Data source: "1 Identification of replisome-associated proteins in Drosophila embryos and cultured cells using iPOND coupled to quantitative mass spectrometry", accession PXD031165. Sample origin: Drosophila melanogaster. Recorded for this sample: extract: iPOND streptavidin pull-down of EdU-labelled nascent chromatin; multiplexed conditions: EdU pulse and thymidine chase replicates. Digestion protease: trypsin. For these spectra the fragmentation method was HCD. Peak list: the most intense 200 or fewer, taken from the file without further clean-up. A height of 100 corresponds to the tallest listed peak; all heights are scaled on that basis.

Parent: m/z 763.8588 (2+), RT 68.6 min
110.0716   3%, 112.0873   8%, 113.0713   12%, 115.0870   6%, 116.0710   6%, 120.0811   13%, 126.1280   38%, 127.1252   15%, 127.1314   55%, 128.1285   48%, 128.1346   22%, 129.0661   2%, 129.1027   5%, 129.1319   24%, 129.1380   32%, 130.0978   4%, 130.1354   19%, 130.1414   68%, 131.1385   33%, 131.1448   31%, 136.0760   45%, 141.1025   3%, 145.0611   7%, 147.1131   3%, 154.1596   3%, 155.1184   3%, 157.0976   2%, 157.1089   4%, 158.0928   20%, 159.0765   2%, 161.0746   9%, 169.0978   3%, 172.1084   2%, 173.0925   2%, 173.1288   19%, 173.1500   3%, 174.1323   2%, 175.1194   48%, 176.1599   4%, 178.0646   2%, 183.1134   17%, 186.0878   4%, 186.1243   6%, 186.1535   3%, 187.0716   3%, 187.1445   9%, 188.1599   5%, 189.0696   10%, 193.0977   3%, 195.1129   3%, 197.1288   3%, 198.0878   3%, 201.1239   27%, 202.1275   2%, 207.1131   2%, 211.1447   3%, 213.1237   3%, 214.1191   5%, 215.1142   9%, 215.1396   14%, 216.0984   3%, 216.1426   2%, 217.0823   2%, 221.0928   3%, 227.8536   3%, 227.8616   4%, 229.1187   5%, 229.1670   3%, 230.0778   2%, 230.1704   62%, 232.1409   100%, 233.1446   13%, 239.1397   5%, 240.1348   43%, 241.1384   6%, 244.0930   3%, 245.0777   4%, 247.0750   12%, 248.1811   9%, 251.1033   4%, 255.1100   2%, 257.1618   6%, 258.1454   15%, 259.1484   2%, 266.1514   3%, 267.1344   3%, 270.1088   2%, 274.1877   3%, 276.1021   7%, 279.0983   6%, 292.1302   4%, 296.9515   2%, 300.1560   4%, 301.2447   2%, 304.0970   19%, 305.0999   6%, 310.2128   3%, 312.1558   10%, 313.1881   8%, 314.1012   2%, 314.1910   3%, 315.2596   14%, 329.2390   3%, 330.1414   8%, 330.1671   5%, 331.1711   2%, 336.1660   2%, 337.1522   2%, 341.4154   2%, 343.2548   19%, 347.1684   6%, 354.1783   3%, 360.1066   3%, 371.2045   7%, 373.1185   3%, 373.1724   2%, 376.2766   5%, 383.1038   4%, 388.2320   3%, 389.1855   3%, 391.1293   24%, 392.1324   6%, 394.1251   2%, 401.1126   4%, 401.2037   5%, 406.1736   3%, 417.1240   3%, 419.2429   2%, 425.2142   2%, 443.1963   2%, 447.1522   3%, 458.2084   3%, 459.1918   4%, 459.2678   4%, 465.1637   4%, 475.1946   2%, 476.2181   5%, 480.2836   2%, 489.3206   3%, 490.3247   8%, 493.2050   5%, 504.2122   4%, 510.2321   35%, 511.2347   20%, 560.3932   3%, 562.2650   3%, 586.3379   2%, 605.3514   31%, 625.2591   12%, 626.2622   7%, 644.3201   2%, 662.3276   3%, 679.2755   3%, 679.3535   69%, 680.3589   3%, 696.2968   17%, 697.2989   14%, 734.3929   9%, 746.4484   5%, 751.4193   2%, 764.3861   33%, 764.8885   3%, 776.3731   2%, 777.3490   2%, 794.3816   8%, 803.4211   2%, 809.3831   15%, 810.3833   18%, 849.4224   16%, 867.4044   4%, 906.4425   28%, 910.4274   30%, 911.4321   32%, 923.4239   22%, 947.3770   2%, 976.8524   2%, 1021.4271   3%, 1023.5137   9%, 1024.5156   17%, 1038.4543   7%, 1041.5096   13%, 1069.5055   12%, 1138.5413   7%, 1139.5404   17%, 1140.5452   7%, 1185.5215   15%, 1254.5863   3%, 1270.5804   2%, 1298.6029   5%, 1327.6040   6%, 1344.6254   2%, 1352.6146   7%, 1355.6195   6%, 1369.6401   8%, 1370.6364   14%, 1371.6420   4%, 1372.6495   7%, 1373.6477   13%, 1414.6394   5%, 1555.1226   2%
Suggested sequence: LSGMDITLADYDGR
Assignment confidence: very strong
Other possibilities: -
PTMs: none | Theoretical neutral mass: 1525.7083 Da | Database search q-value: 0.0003 | Precursor neutral mass: 1525.703 Da
Assignments: 112.0873 = immonium R-17; 126.1280 = reporter; 127.1252 = reporter; 127.1314 = reporter; 128.1285 = reporter; 128.1346 = reporter; 129.1319 = reporter; 129.1380 = reporter; 130.1354 = reporter; 130.1414 = reporter; 131.1385 = reporter; 131.1448 = reporter; 136.0760 = immonium Y; 157.1089 = y1-18; 158.0928 = y1-17; 173.1288 = a2; 174.1323 = a2 M+1; 175.1194 = y1; 183.1134 = b2-18; 201.1239 = b2; 202.1275 = b2 M+1; 215.1142 = y2-17; 232.1409 = y2; 233.1446 = y2 M+1; 240.1348 = b3-18; 241.1384 = b3-18 M+1; 258.1454 = b3; 259.1484 = b3 M+1; 276.1021 = int(SGM); 300.1560 = int(LAD); 304.0970 = int(GMD); 305.0999 = int(GMD) M+1; 312.1558 = int(DIT-18); 330.1414 = y3-17; 330.1671 = int(DIT); 347.1684 = y3; 389.1855 = b4; 391.1293 = int(SGMD); 392.1324 = int(SGMD) M+1; 394.1251 = int(DYD); 401.2037 = int(TLAD); 465.1637 = int(ADYD); 476.2181 = a5; 493.2050 = y4-17; 504.2122 = b5; 510.2321 = y4; 511.2347 = y4 M+1; 625.2591 = y5; 626.2622 = y5 M+1; 679.2755 = y6-17; 696.2968 = y6; 697.2989 = y6 M+1; 809.3831 = y7; 910.4274 = y8; 911.4321 = y8 M+1; 1023.5137 = y9; 1138.5413 = y10; 1352.6146 = b13